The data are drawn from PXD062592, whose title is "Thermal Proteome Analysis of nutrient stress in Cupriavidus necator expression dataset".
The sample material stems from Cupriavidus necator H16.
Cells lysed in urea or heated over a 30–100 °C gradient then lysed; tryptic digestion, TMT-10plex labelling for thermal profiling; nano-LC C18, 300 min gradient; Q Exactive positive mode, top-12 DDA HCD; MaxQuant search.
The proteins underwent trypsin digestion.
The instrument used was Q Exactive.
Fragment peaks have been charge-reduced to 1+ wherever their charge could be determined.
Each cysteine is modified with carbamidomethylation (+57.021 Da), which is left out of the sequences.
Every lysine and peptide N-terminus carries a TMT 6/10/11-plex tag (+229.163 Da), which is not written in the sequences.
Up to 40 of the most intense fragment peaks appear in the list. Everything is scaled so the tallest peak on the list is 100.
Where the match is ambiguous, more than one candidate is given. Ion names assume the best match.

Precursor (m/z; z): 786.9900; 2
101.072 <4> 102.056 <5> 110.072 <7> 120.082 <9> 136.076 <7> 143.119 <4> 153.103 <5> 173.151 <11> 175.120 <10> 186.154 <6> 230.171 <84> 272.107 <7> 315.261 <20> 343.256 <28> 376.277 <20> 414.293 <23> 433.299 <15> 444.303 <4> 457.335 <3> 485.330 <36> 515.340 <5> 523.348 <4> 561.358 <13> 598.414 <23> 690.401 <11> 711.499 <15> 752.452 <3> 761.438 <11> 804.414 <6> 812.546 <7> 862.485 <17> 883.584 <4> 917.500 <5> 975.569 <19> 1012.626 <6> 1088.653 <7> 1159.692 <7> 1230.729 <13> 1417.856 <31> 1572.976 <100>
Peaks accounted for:
y1: 376.277
y2: 433.299
y3: 561.358
y4: 690.401
y5: 761.438
y6: 862.485
y7: 975.569
y8: 1088.653
y9: 1159.692
y10: 1230.729
b1: 343.256
b2: 414.293
b3: 485.330
b4: 598.414
b5: 711.499
b6: 812.546
b7: 883.584
b8: 1012.626
a1: 315.261
a3: 457.335
prec: 1572.976
Q immonium: 101.072
E immonium: 102.056
cleaved tag: 230.171
Putative peptide: IAAILTAEQGK
P(correct): 99%
Molecular formula: C65[13C]8H127N15[15N]2O20
Monoisotopic mass: 1571.9652 Da
Share of listed intensity explained: 80%
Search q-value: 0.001
Observed mass: 1571.965 Da